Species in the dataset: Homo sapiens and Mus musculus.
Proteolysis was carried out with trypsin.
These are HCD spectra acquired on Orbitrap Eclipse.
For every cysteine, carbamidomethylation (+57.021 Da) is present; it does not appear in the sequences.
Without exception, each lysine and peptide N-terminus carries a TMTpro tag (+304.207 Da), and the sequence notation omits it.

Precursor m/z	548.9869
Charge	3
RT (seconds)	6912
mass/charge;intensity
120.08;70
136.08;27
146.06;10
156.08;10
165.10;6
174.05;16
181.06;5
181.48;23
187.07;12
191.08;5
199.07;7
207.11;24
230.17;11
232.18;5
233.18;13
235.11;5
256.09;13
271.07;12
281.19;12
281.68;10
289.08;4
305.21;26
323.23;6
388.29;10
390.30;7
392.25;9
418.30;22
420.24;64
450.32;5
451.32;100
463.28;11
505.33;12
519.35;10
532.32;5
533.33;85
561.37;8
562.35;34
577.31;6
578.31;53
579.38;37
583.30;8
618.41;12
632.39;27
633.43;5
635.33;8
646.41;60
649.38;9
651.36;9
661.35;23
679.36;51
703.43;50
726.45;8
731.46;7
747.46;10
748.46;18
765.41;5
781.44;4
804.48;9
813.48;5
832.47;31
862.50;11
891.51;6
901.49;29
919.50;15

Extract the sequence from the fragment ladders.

Precursor record: m/z 548.9869 | charge 3+ | neutral mass 1643.939 Da.

y ions in order from the C-terminus, measured from water plus a proton (19.018):
y1 451.32: +432.30 = K(+304.21)
y2 579.38: +128.06 = Q
y3 726.45: +147.07 = F
y4 813.48: +87.03 = S
MH+ exceeds the last y ion by 831.47, corresponding to unidentified residues

b series, N-terminal end first, starting from the mass of a proton (1.007):
b1 420.24: +419.23 = D with the terminal +304.21
b2 533.33: +113.09 = L/I
b3 646.41: +113.08 = L/I
b4 703.43: +57.02 = G
b5 832.47: +129.04 = E
b6 919.50: +87.03 = S
From the last b ion to the whole peptide (MH+, less water): 707.44 = unidentified residues

Match = DLLGESFQK, mass (calc.) = 1643.938 Da. The ladders do not distinguish L from I.

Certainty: firm, 99%
Fragment assignments: 451.32 [y1], 579.38 [y2], 726.45 [y3], 813.48 [y4], 420.24 [b1], 533.33 [b2], 646.41 [b3], 703.43 [b4], 832.47 [b5], 919.50 [b6], 561.37 [y2-H2O], 562.35 [y2-NH3], 281.68 [y2-NH3++], 901.49 [b6-H2O], 392.25 [a1], 505.33 [a2], 618.41 [a3], 804.48 [a5], 891.51 [a6], 187.07 [internal GE], 207.11 [internal SF-CO], 235.11 [internal SF], 120.08 [immonium F], 305.21 [whole tag]